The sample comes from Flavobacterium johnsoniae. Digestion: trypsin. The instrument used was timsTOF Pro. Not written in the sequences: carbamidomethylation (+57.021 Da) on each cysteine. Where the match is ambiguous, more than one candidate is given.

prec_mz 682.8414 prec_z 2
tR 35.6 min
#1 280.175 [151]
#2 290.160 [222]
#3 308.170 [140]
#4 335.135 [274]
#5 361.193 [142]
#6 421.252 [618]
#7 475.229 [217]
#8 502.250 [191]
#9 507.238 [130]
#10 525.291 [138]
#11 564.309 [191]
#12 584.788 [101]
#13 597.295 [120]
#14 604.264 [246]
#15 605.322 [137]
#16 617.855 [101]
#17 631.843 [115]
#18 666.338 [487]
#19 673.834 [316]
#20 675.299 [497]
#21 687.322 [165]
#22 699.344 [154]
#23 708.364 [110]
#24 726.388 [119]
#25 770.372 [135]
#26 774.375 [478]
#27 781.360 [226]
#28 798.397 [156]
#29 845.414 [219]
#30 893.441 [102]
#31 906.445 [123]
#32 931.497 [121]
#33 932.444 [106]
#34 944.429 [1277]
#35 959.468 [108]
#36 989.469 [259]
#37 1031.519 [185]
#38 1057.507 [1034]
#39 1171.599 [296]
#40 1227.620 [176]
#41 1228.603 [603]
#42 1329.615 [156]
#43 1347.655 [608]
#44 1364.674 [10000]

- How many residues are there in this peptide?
  Residue count: 11.

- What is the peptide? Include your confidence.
  HGLIYDAAYWR (99%)

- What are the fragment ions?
  280.175 is a3 | 290.160 is b3-H2O | 308.170 is b3 | 361.193 is y2 | 421.252 is b4 | 507.238 is y3-NH3 | 666.338 is y5 | 673.834 is precursor-H2O++ | 699.344 is b6 | 770.372 is b7 | 781.360 is y6 | 944.429 is y7 | 1057.507 is y8 | 1227.620 is y10 | 1364.674 is precursor
Likely also present: TVLANSGTAIMGSAVAEGENR (3+, m/z 683.34): 604.264 is y5 | 675.299 is y6 | 774.375 is y7 | 845.414 is y8 | 932.444 is y9